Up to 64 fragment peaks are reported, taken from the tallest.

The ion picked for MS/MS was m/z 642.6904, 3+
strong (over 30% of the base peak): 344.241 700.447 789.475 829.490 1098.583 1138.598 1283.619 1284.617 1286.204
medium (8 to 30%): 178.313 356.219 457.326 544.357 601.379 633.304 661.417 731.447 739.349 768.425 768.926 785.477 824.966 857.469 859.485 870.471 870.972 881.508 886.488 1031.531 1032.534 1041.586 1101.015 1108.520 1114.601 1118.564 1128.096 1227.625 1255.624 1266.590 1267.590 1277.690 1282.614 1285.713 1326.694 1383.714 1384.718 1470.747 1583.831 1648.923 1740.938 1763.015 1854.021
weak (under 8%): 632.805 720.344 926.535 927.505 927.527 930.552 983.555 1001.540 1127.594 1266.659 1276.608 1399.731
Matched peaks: c3 344.241 | c4 457.326 | c5 544.357 | c6 601.379 | z5 661.417 | c7 700.447 | c14^2+ 768.425 | c14^2+ isotope 768.926 | z6 789.475 | c15^2+ 824.966 | c8 829.490 | z15^2+ 870.471 | z15^2+ isotope 870.972 | c16^2+ 881.508 | z7 926.535 | z8 983.555 | c10 1001.540 | z9 1098.583 | y9 1114.601 | c11 1138.598 | z10 1227.625 | c12 1266.659 | z11 1326.694 | z12 1383.714 | z12+H 1384.718 | y12 1399.731 | z13 1470.747 | z14 1583.831 | c15 1648.923 | z15+H 1740.938 | z16+H 1854.021
Rank 1: GLRLSGVEDGHQRIILY
Estimated confidence: firm
Modifications: none
Calculated monoisotopic mass: 1925.0483 Da
Share of listed intensity explained: 61%
Backbone bonds with an ion: 14 of 16
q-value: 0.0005
Protein: Collagen alpha-1(XV) chain (COL15A1, P39059)
Neutral mass: 1925.049 Da
Order not shown by the fragments: G1-L2, R13-I14

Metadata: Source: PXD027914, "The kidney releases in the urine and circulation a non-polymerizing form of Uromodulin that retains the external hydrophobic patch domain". The biological material was derived from Homo sapiens. Sample conditions: method: Orbitrap Fusion Lumos, chymotrypsin digest, EThcD. Enzymatic digestion was performed using chymotrypsin. Fragmentation type: EThcD.